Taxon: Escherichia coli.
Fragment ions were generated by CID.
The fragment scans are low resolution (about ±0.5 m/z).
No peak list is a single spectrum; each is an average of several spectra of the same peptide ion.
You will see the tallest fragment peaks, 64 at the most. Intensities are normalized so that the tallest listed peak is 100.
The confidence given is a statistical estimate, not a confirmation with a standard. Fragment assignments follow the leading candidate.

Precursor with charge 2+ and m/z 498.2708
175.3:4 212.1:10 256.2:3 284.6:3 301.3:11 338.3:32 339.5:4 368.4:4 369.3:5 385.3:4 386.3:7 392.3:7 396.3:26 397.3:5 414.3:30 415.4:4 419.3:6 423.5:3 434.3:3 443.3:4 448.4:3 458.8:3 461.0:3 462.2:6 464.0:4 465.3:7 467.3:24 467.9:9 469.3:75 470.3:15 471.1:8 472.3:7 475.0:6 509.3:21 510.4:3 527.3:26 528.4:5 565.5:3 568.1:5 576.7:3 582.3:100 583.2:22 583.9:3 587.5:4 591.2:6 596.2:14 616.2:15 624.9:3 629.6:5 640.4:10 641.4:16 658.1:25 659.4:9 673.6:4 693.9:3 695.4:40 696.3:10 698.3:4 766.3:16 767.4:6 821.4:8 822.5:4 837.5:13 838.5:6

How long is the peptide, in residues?
Its length is 9 residues.

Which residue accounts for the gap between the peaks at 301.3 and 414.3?
Gap 113.0: leucine or isoleucine (L/I), residue mass 113.1.

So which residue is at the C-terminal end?
Arginine, symbol R.

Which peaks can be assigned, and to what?
175.3 (y1) | 212.1 (b3-H2O) | 301.3 (b4) | 338.3 (y2) | 396.3 (b5-H2O) | 397.3 (b5-H2O M+1) | 414.3 (b5) | 415.4 (b5 M+1) | 469.3 (y3) | 470.3 (y3 M+1) | 509.3 (b6-H2O) | 510.4 (b6-H2O M+1) | 527.3 (b6) | 528.4 (b6 M+1) | 582.3 (y4) | 583.2 (y4 M+1) | 640.4 (b7-H2O) | 695.4 (y5) | 696.3 (y5 M+1) | 766.3 (y6) | 767.4 (y6 M+1) | 821.4 (b8) | 822.5 (b8 M+1) | 837.5 (y7) | 838.5 (y7 M+1)

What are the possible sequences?
GTAALLMYR (confidence 99%)

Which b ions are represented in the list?
b4, b5, b6 and b8.

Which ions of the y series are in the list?
y1, y2, y3, y4, y5, y6 and y7.

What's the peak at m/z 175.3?
That's y1 at m/z 175.3, in other words the last residue (R), charge 1+.